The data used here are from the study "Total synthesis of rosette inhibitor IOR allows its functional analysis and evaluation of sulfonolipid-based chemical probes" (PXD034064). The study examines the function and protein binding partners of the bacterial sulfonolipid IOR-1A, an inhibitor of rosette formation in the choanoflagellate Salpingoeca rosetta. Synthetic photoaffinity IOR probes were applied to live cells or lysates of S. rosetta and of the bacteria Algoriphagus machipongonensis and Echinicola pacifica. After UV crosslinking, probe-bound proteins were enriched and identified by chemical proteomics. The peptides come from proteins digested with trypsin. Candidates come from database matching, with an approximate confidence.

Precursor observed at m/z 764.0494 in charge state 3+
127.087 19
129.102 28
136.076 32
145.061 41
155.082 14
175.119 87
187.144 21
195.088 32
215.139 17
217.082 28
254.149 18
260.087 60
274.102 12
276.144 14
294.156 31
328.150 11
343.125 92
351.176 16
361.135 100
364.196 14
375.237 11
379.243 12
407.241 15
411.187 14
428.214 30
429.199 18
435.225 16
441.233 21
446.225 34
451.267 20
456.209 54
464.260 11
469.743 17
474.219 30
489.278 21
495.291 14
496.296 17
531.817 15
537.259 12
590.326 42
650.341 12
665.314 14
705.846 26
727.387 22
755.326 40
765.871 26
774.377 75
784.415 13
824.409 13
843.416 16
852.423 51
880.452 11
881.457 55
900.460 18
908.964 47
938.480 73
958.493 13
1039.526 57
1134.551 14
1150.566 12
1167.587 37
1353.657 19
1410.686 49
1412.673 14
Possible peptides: {"SGDTIIGVHGWQTGPGHTNTVR": "99%"}
PTMs: none; Calculated monoisotopic mass: 2289.1250 Da; Mass error: +0.6 ppm; Share of listed intensity explained: 76%; Source protein: Pyruvate kinase (PTSG_00497, F2TWM6); Residues: 502-523; Order not shown by the fragments: S1-G2, G7-V8, P15-G16, T20-V21
Identified fragments: {"b4": 361.135, "b4-18": 343.125, "y1": 175.119, "y14(2+)": 774.377, "y9": 938.480, "b3": 260.087, "y10": 1039.526, "y8": 881.457, "b5-18": 456.209, "y16(2+)": 852.423, "y13": 1410.686, "y17(2+)": 908.964, "y5": 590.326, "b2": 145.061, "y11": 1167.587, "a5": 446.225, "int HG": 195.088, "int GVH": 294.156, "b5": 474.219, "int DT": 217.082, "y13(2+)": 705.846, "y14-17(2+)": 765.871, "y6": 727.387, "y8(2+)": 441.233, "int TI-28": 187.144, "y4": 489.278, "int GP-28": 127.087, "y12": 1353.657, "y9(2+)": 469.743, "int TI": 215.139, "y16-18(2+)": 843.416, "int GVHG": 351.176, "int IGVH": 407.241, "y6(2+)": 364.196, "int GP": 155.082, "int GDT": 274.102, "y11-17": 1150.566, "y3": 375.237, "b9": 880.452}